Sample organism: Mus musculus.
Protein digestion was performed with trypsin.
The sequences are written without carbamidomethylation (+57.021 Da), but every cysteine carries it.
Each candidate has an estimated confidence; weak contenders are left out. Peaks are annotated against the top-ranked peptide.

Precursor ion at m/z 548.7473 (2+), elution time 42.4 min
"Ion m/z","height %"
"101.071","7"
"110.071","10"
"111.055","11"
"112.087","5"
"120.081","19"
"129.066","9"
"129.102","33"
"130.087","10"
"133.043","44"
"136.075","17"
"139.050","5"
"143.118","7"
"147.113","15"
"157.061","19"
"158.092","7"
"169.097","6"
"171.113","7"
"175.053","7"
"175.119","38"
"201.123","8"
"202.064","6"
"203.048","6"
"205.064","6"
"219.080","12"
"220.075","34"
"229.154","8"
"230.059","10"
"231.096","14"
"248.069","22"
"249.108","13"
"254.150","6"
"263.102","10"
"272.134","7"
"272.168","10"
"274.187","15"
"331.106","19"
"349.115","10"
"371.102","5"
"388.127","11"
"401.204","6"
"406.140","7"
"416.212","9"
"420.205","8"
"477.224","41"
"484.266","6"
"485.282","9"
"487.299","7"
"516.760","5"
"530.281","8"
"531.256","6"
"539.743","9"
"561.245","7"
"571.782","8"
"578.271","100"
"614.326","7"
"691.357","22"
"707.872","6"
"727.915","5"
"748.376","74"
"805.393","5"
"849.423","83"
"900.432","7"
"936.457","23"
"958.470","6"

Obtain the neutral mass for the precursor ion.
Neutral mass = 2 × (m/z − 1.00728) = 1095.480 Da.

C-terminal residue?
R (arginine).

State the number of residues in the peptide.
10 residues in total.

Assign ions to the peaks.
578.271 y5, 849.423 y8, 748.376 y7, 133.043 a1, 477.224 y4, 175.119 y1, 220.075 a2, 936.457 y9, 248.069 b2, 691.357 y6, 331.106 b3-H2O, 388.127 b4-H2O, 230.059 b2-H2O, 349.115 b3, 416.212 y8-H2O^2+, 539.743 p-H2O^2+, 420.205 y3, 158.092 y1-NH3, 143.118 internal GI-CO, 272.134 y2-NH3, 406.140 b4, 561.245 y5-NH3, 171.113 internal GI, 112.087 R-NH3 immonium

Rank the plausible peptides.
1. CSTGITGMNR [firm]

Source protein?
Chloride channel accessory 4B (Clca4b, Q3UW98), residues 189 to 198.